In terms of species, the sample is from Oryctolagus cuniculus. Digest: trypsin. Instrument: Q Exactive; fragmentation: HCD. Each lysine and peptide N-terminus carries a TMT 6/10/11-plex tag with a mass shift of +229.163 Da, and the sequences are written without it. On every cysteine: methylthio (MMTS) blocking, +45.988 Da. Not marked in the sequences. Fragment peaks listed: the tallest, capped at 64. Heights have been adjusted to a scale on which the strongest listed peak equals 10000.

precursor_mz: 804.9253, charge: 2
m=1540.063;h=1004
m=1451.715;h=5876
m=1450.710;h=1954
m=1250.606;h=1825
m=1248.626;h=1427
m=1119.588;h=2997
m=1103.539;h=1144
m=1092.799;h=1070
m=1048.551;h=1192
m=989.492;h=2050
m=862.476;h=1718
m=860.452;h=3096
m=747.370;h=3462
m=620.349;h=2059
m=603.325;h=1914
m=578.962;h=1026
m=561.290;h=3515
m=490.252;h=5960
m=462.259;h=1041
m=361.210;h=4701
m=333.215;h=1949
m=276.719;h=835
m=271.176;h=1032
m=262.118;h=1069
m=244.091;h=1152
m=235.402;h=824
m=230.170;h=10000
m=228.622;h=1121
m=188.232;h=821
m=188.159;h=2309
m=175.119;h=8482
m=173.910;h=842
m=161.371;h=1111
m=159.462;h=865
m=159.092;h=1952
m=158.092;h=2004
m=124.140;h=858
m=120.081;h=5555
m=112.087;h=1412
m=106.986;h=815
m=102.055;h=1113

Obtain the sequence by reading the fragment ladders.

Since the precursor at m/z 804.9253 has charge 2+, its neutral mass is 1607.836 Da.

y series, read from the C-terminus, beginning at water plus a proton (19.018):
y1 175.119: +156.101 = R
y? 620.349: +445.230 = a gap of unknown composition
y? 862.476: +242.127 = a gap that may be E + L/I (this step gives no order)
y? 1048.551: +186.075 = W
y? 1119.588: +71.037 = A
y? 1248.626: +129.038 = E
MH+ - last y ion: 360.22 = M with the terminal +229.16

b fragments, read from the N-terminus, starting with one proton (1.007):
b1 361.210: +360.203 = M with the terminal +229.16
b2 490.252: +129.042 = E
b3 561.290: +71.038 = A
b4 747.370: +186.080 = W
b5 860.452: +113.082 = L/I
b6 989.492: +129.040 = E
b7 1103.539: +114.047 = N
b8 1250.606: +147.067 = F
Gap from the last b ion to MH+ - H2O: 340.23 = a gap of unknown composition

b 1250.606 plus y 175.119 differs from the neutral mass plus two protons by 184.13 = a gap that may be A + L/I (this step gives no order)

Reading, N- to C-terminus: MEAWLENF<gap 184.13>R (unresolved stretches are given as masses). L is written for L/I.

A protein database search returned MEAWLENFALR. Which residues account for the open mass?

AL accounts for the 184.13 gap (calc. 184.121).
The peptide's calculated mass is 1607.833 Da.

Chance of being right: 0.99
Fragment ions: immonium E (102.055); immonium R-NH3 (112.087); immonium F (120.081); y1-NH3 (158.092); immonium W (159.092); y1 (175.119); tag ion (230.170); int. EN (244.091); int. NF (262.118); y2-NH3 (271.176); a1 (333.215); b1 (361.210); a2 (462.259); b2 (490.252); b3 (561.290); y5-NH3 (603.325); y5 (620.349); b4 (747.370); b5 (860.452); y7 (862.476); b6 (989.492); y8 (1048.551); b7 (1103.539); y9 (1119.588); y10 (1248.626); b8 (1250.606)